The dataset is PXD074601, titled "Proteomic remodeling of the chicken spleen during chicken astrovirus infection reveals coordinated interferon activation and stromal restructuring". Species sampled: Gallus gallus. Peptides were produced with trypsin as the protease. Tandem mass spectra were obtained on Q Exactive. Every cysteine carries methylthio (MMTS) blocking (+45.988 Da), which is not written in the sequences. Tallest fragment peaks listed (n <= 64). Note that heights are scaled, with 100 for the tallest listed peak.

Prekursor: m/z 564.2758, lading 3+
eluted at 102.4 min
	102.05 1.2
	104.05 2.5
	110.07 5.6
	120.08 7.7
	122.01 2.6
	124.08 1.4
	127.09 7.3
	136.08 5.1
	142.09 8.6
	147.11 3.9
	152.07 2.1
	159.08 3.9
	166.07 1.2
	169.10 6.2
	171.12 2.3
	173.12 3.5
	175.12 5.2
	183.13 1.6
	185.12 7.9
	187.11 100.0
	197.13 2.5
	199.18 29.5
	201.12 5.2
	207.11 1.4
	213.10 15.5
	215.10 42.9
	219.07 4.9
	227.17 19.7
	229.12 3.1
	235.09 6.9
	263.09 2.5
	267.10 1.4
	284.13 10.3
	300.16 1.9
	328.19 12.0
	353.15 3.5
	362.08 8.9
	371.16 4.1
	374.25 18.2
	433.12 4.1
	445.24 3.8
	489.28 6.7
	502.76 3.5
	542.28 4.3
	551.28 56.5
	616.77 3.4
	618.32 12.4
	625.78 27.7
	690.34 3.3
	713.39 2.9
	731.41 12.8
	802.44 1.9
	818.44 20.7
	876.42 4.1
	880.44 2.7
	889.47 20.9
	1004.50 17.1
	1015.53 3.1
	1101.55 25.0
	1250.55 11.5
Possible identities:
- DVLICPDASLEDARK (firm)
Modified residues: only the fixed ones
Precursor mass error: -0.6 ppm
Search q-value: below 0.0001
Observed mass: 1689.806 Da
Marked peaks:
	102.05 1.2 Imm-E
	104.05 2.5 none
	110.07 5.6 none
	120.08 7.7 none
	122.01 2.6 none
	124.08 1.4 none
	127.09 7.3 none
	136.08 5.1 none
	142.09 8.6 none
	147.11 3.9 y1
	152.07 2.1 none
	159.08 3.9 none
	166.07 1.2 none
	169.10 6.2 none
	171.12 2.3 none
	173.12 3.5 none
	175.12 5.2 none
	183.13 1.6 none
	185.12 7.9 none
	187.11 100.0 a2
	197.13 2.5 none
	199.18 29.5 internal LI-28
	201.12 5.2 internal SL
	207.11 1.4 none
	213.10 15.5 none
	215.10 42.9 b2
	219.07 4.9 none
	227.17 19.7 internal LI
	229.12 3.1 none
	235.09 6.9 internal IC-28
	263.09 2.5 internal IC
	267.10 1.4 none
	284.13 10.3 none
	300.16 1.9 none
	328.19 12.0 b3
	353.15 3.5 none
	362.08 8.9 internal CPD
	371.16 4.1 internal PDAS
	374.25 18.2 y3
	433.12 4.1 internal CPDA
	445.24 3.8 y8^2
	489.28 6.7 y4
	502.76 3.5 y9^2
	542.28 4.3 y10-18^2
	551.28 56.5 y10^2
	616.77 3.4 y11-18^2
	618.32 12.4 y5
	625.78 27.7 y11^2
	690.34 3.3 none
	713.39 2.9 y6-18
	731.41 12.8 y6
	802.44 1.9 none
	818.44 20.7 y7
	876.42 4.1 none
	880.44 2.7 none
	889.47 20.9 y8
	1004.50 17.1 y9
	1015.53 3.1 none
	1101.55 25.0 y10
	1250.55 11.5 y11